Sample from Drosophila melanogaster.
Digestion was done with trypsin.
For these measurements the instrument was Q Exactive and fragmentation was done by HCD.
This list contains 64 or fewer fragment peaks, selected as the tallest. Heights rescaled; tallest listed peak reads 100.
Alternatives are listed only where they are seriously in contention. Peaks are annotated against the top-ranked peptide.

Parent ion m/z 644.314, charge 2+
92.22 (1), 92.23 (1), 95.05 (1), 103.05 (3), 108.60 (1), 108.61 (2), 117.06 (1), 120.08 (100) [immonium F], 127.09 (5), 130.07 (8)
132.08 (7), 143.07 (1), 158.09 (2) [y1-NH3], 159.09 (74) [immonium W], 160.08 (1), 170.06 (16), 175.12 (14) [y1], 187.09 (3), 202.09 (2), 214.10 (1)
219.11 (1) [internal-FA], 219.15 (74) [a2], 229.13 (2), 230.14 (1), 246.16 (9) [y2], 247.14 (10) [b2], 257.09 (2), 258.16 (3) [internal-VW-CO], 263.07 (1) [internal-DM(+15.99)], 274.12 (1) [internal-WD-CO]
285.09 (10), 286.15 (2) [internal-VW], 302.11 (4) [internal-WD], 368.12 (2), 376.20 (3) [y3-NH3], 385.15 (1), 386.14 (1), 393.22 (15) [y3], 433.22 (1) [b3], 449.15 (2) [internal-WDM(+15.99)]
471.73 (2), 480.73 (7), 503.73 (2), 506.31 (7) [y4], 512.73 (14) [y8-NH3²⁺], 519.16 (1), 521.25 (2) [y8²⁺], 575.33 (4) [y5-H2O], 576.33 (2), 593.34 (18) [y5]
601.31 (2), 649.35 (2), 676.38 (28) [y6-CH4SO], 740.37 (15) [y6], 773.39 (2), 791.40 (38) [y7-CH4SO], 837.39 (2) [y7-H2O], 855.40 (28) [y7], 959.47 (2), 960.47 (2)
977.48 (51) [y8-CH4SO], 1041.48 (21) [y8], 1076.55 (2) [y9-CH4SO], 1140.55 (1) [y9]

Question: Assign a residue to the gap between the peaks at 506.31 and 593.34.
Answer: The gap amounts to 87.03; the matching residue is serine (S) at residue mass 87.03.

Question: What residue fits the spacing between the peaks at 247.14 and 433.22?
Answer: The spacing of 186.08 matches tryptophan (W), whose residue mass is 186.08.

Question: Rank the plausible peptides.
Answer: FVWDM(+15.99)SLFAR
Probability correct: 0.99

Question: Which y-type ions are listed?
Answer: y1, y2, y3, y4, y5, y6, y7, y8 and y9.

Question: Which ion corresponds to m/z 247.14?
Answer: The ion b2 accounts for m/z 247.14: the first 2 residues (FV), charge 1+.

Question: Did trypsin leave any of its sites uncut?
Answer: No, none.

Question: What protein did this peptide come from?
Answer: Larval serum protein 1 beta chain (Lsp1beta, P11996), residues 552 to 561.